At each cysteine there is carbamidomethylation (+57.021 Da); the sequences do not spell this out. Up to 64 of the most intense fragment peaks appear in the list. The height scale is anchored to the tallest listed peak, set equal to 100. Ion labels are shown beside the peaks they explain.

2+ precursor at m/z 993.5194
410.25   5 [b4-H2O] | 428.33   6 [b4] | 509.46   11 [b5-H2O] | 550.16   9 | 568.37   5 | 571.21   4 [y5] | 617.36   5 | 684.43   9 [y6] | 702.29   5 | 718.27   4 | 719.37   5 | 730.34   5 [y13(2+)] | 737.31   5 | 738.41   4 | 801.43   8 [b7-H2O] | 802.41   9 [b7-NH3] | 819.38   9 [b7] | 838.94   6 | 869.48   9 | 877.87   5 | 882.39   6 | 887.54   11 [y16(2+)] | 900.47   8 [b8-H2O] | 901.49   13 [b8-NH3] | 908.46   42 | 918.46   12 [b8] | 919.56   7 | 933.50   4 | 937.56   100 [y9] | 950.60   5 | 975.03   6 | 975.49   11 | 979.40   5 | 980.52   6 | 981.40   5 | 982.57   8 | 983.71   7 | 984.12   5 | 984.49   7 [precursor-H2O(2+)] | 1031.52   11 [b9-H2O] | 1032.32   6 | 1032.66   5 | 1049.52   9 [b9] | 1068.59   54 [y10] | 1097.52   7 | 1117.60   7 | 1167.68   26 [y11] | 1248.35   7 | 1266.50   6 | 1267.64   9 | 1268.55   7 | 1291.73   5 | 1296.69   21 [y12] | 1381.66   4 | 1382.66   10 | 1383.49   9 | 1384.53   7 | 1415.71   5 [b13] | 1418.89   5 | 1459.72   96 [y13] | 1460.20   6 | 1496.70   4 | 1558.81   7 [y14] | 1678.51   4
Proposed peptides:
#1 LVNTVYEVMPGVLTEHGK, probability 99%
Modifications: none; Molecular formula: C89H144N22O27S; Monoisotopic mass: 1985.0292 Da; Matched intensity: 61%; Bonds covered: 9 of 17; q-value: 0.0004; Protein: Citrate synthase (AB1Y20_017497, A0AB34JKF2); Residues: 381-398; Organism: Prymnesium parvum; Order not fixed by the main ion series: L1-V2, N3-T4, P10-V12, T14-K18

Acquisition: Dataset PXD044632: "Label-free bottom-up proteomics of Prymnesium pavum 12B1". Source organism: Prymnesium parvum. Sample conditions: strain: 12B1; material: lyophilized cell pellet; extract: tryptic peptides (urea/SDS lysate). enzyme=trypsin. Acquired on Orbitrap Fusion with CID. Expect fragment mass errors of up to 0.5 m/z.